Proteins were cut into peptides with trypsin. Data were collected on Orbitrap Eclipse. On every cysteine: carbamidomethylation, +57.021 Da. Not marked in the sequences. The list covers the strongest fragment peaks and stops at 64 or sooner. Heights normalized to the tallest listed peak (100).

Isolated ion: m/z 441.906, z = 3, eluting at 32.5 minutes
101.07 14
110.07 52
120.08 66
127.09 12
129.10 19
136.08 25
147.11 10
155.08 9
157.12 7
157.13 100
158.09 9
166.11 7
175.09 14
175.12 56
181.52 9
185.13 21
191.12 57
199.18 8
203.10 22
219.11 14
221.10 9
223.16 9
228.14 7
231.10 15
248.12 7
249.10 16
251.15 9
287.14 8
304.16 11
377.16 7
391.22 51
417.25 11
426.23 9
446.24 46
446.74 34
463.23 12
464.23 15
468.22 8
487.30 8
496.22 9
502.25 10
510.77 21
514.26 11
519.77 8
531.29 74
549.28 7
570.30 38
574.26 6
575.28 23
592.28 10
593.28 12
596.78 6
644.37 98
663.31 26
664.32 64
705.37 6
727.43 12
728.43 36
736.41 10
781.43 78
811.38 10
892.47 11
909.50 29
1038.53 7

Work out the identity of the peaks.
y1+ +R at 175.12, y2+ +E at 304.16, y3+ +L at 417.25, y4+ +N at 531.29, y5+ +L at 644.37, y6+ +H at 781.43, y6++ at 391.22, y7+ +Q at 909.50, y8+ +E at 1038.53, y8++ at 519.77, y9++ +T at 570.30, b2+ +AL at 185.13, y1-NH3+ at 158.09, y2-NH3+ at 287.14, y4-NH3+ at 514.26, y7-NH3+ at 892.47, y7-H2O++ at 446.24, y7-NH3++ at 446.74, b6-NH3+ at 663.31, a2+ at 157.13, internal TE-CO at 203.10, internal HL-CO at 223.16, internal LN at 228.14, internal TE at 231.10, internal HL at 251.15, internal TEQH at 496.22, imm(Q) at 101.07, imm(H) at 110.07

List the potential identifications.
* ALTEQHLNLER: 0.99

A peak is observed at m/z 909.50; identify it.
Peak at m/z 909.50, assigned y7+: the last 7 residues (QHLNLER), charge 1+.

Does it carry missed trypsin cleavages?
No, none.

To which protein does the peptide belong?
Poly [ADP-ribose] polymerase (TGME49_270840, S8GIX6), residues 651 to 661.

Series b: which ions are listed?
b2.